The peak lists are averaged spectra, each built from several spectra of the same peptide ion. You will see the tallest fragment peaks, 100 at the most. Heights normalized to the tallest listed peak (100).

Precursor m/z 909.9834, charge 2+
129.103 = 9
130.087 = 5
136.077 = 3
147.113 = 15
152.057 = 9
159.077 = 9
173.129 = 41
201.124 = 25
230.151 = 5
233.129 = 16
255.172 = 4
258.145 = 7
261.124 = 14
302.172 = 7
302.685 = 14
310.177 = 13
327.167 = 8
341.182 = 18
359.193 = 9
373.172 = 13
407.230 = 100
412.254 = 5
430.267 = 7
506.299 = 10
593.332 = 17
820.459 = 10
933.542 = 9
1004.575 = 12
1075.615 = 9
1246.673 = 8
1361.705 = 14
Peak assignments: y1 = 147.113, y2 = 310.177, y3 = 407.230, y4 = 506.299, y5 = 593.332, y7 = 820.459, y8 = 933.542, y9 = 1004.575, y10 = 1075.615, y12 = 1246.673, y13 = 1361.705, b2 = 201.124, b3 = 302.172, b4 = 359.193, y1-H2O = 129.103, y1-NH3 = 130.087, b4-H2O = 341.182, a2 = 173.129, TG internal = 159.077, PY-CO internal = 233.129, TGV internal = 258.145, PY internal = 261.124, TGVD internal = 373.172, ALNI internal = 412.254, Y immonium = 136.077
Peptide call: SITGVDGNAALNISVPYK
Confidence: 99%
Alternative assignments: none
Molecular formula: C80H131N21O27
Calculated monoisotopic mass: 1817.9523 Da

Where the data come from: The sample under study is from Escherichia coli. For these spectra the fragmentation method was HCD.